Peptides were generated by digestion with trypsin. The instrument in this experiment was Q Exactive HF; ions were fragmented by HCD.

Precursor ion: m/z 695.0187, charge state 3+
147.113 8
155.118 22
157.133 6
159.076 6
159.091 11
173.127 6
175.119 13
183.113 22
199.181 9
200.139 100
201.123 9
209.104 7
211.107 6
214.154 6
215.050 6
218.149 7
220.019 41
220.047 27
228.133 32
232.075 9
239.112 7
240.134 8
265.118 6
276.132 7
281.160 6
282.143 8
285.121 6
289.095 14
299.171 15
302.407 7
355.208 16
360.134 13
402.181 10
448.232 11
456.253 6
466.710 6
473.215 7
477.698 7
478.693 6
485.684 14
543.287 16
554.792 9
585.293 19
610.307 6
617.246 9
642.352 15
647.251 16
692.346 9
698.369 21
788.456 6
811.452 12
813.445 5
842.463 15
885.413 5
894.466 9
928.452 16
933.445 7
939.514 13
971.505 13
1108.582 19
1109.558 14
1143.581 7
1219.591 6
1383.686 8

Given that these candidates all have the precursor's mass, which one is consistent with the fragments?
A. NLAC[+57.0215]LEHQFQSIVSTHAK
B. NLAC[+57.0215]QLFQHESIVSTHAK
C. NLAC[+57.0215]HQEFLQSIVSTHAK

Answer: B

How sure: 99%
Fragment assignments:
- y1+ +K, 147.113
- y2+ +A, 218.149
- y3+ +H, 355.208
- y4+ +T, 456.253
- y5+ +S, 543.287
- y6+ +V, 642.352
- y8+ +SI, 842.463
- y9+ +E, 971.505
- y10+ +H, 1108.582
- y10++, 554.792
- y12+ +FQ, 1383.686
- y12++, 692.346
- y16++, 928.452
- b2+ +NL, 228.133
- b3+ +A, 299.171
- b16++, 933.445
- y2-NH3+, 201.123
- y11-NH3+, 1219.591
- y11-NH3++, 610.307
- b2-NH3+, 211.107
- b3-H2O+, 281.160
- b3-NH3+, 282.143
- a2+, 200.139
- int(HA), 209.104
- int(AC[+57.0215]), 232.075
- int(TH), 239.112
- int(FQ), 276.132
- int(C[+57.0215]Q), 289.095
- int(AC[+57.0215]Q), 360.134
- int(C[+57.0215]QL), 402.181
- int(LAC[+57.0215]Q), 473.215